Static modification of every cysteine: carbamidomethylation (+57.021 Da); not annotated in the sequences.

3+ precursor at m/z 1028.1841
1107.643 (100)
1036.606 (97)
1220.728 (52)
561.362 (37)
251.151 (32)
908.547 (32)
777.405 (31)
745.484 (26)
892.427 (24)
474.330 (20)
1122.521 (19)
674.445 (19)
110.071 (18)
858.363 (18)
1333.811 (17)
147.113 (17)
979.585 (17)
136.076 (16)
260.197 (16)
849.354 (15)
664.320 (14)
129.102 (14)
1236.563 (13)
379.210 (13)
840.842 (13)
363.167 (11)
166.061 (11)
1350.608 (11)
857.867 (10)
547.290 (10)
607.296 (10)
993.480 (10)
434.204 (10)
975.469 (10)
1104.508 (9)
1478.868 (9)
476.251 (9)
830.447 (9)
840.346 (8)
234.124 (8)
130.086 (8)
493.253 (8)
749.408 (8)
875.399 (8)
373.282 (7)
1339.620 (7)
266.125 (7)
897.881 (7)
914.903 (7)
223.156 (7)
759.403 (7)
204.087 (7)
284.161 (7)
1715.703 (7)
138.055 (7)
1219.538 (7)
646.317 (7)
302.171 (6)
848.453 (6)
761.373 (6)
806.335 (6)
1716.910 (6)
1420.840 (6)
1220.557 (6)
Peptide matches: no confident match
Measured neutral mass: 3081.530 Da

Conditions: The analysed material came from Borreliella burgdorferi. Conditions of this sample: run type: fraction series; strain: B31-5A4; extract: total proteome, high pH reversed-phase fractionation; fraction: fraction 11.